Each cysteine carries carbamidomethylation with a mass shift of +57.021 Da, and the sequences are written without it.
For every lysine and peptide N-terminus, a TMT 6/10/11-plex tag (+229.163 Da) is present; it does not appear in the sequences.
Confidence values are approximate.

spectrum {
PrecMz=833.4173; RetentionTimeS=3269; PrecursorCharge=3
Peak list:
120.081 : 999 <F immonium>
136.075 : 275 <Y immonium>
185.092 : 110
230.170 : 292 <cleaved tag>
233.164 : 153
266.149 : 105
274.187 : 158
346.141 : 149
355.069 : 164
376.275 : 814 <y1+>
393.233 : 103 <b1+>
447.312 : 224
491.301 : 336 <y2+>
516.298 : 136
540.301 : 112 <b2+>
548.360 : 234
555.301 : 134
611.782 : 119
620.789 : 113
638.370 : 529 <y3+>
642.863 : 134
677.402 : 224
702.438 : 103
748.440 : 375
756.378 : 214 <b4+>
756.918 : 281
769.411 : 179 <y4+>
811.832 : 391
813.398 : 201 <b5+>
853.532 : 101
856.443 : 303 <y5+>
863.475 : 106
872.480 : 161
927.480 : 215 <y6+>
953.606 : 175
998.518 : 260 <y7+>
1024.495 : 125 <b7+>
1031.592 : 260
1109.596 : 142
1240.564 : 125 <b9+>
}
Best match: YFSEGPNN(deam)TFIAASMFDK (prob. 85%) / YFSEGPN(deam)NTFIAASMFDK (prob. 10%)
Localization is not certain.
PTMs: deamidation on N8
Formula: C109[13C]8H170N22[15N]2O34S
Monoisotopic mass: 2497.2241 Da
Matched intensity: 54%
Cleavages seen: 13 of 17
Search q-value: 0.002
Protein: Class I SAM-dependent methyltransferase (E8L03_08670, A0ABX6NEI6)
Position in protein: 119-136
Taxon: Oceanidesulfovibrio marinus

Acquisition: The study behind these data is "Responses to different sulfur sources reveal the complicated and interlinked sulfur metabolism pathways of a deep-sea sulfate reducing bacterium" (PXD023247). The analysed material came from Oceanidesulfovibrio marinus. Digestion was done with trypsin. Instrument used: Q Exactive Plus. Fragmentation used: HCD.